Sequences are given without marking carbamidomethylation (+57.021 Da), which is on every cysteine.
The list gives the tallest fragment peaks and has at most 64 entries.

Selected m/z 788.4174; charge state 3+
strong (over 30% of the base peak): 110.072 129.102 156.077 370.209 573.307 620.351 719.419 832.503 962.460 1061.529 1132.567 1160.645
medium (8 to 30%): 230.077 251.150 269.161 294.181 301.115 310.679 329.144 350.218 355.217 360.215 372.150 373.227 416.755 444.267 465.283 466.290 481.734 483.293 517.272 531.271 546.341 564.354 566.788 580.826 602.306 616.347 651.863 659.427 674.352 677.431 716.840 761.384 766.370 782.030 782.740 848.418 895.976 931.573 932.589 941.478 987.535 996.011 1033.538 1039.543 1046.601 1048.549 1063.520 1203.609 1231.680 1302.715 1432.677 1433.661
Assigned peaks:
m/z 156.077: y1 +H
m/z 269.161: y2 +L
m/z 370.209: y3 +T
m/z 483.293: y4 +I
m/z 620.351: y5 +H
m/z 310.679: y5^2+
m/z 719.419: y6 +V
m/z 360.215: y6^2+
m/z 832.503: y7 +I
m/z 416.755: y7^2+
m/z 931.573: y8 +V
m/z 466.290: y8^2+
m/z 1046.601: y9 +D
m/z 1160.645: y10 +N
m/z 580.826: y10^2+
m/z 1231.680: y11 +A
m/z 616.347: y11^2+
m/z 1302.715: y12 +A
m/z 651.863: y12^2+
m/z 895.976: y18^2+
m/z 996.011: y20^2+ +AE
m/z 373.227: b3 +KMI
m/z 444.267: b4 +A
m/z 573.307: b5 +E
m/z 674.352: b6 +T
m/z 761.384: b7 +S
m/z 848.418: b8 +S
m/z 962.460: b10 +GG
m/z 481.734: b10^2+
m/z 1061.529: b11 +V
m/z 531.271: b11^2+
m/z 1132.567: b12 +A
m/z 566.788: b12^2+
m/z 1203.609: b13 +A
m/z 602.306: b13^2+
m/z 1432.677: b15 +ND
m/z 716.840: b15^2+
m/z 766.370: b16^2+ +V
m/z 251.150: y2-18
m/z 465.283: y4-18
m/z 355.217: b3-18
m/z 1039.543: b21-17^2+
m/z 1033.538: a11
m/z 782.740: prec-17^3+
m/z 230.077: int ND
m/z 301.115: int AND
m/z 329.144: int NDV
m/z 350.218: int IVH
m/z 372.150: int AAND
m/z 110.072: immonium H
Match: KMIAETSSGGVAANDVIVHITLH
Match confidence: 99%
Mods: none | Calculated monoisotopic mass: 2362.2315 Da | Precursor error: -0.5 ppm | Protein match: Aldehyde dehydrogenase, dimeric NADP-preferring (ALDH3A1, P30838)

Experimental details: The biological material was derived from Homo sapiens. Fragmentation: HCD.